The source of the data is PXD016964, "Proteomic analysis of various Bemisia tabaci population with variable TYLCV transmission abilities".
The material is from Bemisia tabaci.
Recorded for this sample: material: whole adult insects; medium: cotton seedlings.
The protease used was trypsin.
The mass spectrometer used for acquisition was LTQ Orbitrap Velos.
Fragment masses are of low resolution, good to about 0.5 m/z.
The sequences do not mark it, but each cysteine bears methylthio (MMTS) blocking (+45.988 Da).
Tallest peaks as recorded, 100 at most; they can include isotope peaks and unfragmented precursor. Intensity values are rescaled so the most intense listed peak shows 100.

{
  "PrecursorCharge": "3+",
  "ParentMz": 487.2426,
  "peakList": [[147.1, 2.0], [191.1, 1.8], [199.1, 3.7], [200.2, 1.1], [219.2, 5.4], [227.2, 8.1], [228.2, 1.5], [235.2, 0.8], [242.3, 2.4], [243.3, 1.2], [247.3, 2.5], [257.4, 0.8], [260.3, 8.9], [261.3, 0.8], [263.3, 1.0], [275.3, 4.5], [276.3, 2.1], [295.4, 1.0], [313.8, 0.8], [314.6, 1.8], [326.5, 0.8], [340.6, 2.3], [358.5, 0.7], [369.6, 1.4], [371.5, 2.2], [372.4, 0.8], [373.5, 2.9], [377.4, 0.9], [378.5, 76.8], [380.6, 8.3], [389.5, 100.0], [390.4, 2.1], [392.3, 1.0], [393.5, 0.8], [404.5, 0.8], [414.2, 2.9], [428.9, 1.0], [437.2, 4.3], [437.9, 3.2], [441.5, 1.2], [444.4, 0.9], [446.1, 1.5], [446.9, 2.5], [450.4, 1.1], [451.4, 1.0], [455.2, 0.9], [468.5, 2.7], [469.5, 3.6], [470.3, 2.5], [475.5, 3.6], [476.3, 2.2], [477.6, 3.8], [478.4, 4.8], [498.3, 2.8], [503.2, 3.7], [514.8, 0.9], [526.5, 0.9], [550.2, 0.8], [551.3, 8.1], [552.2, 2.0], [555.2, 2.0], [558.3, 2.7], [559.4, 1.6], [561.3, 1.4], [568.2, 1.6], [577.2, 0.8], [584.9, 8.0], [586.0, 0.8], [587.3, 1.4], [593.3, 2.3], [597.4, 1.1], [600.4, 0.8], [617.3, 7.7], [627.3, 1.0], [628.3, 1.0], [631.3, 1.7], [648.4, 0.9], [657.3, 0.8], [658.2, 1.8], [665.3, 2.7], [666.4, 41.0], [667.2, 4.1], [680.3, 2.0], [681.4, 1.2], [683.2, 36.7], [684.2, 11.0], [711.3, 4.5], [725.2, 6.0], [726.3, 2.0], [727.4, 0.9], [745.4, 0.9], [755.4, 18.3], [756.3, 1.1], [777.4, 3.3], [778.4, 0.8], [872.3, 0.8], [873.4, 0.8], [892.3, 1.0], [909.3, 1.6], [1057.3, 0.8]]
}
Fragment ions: [(551.3, "y4"), (340.6, "y5++"), (777.4, "y6"), (389.5, "y6++"), (260.3, "y6+++"), (584.9, "y9++"), (666.4, "y10++"), (683.2, "b5"), (593.3, "b9++"), (665.3, "b5-H2O"), (380.6, "y6-H2O++ or y6-NH3++"), (552.2, "y4 isotope"), (684.2, "b5 isotope"), (778.4, "y6 isotope")]
Assignment: KYFEDPEFEKK [firm, 99%]
Chemical formula: C69H98N14O21; Calculated monoisotopic mass: 1458.7031 Da; Error: +2.0 ppm; Cleavages seen: 6 of 10; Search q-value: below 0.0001; Protein match: COX assembly mitochondrial protein (BEMITA_LOCUS8309, A0A9P0AEF4); Position in protein: 90-100; Organism: Bemisia tabaci